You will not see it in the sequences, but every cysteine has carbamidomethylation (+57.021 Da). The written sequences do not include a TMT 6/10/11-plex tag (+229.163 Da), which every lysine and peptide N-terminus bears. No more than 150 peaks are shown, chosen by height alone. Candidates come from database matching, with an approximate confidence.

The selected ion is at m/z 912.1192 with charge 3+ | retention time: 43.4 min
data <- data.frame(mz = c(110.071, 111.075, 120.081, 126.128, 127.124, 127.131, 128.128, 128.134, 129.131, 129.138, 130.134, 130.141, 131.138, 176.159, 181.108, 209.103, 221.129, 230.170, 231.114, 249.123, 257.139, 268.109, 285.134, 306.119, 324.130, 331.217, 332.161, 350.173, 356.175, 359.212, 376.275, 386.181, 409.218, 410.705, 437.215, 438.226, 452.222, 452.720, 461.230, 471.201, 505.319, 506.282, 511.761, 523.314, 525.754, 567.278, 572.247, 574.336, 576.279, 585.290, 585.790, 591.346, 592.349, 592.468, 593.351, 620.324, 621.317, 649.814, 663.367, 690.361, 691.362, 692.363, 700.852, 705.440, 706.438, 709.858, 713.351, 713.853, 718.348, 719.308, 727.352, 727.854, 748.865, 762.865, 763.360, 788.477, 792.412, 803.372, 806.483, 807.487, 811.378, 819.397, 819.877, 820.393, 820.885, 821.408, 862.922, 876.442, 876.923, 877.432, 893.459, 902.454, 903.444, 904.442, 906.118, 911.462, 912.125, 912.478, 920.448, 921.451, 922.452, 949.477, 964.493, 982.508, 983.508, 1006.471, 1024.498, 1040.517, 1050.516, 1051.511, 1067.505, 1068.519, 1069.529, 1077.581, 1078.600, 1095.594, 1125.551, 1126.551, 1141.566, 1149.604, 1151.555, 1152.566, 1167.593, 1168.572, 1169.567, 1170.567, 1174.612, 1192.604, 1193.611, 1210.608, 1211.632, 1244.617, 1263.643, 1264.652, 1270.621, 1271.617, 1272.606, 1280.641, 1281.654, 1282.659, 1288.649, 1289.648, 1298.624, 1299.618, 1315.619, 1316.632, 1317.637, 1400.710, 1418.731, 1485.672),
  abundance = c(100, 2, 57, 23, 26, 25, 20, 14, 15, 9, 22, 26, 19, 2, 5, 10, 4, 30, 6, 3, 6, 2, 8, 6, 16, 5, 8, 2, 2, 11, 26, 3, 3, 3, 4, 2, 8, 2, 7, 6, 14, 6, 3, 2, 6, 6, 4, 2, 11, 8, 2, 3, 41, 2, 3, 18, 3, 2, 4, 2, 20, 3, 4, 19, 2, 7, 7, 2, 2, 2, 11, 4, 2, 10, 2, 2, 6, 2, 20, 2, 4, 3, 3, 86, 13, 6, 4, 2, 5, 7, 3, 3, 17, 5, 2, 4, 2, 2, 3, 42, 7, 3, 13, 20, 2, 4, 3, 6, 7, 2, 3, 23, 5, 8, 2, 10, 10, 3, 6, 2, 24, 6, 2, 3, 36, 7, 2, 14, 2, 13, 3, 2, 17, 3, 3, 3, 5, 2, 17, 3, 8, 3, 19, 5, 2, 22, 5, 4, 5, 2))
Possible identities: no reliable match

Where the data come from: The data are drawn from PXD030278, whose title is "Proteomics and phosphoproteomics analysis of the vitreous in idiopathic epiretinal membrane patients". Sample: Homo sapiens. Conditions of this sample: material: vitreous humor. The sample was digested using trypsin. The spectra come from Orbitrap Exploris 480, and fragmentation was by HCD.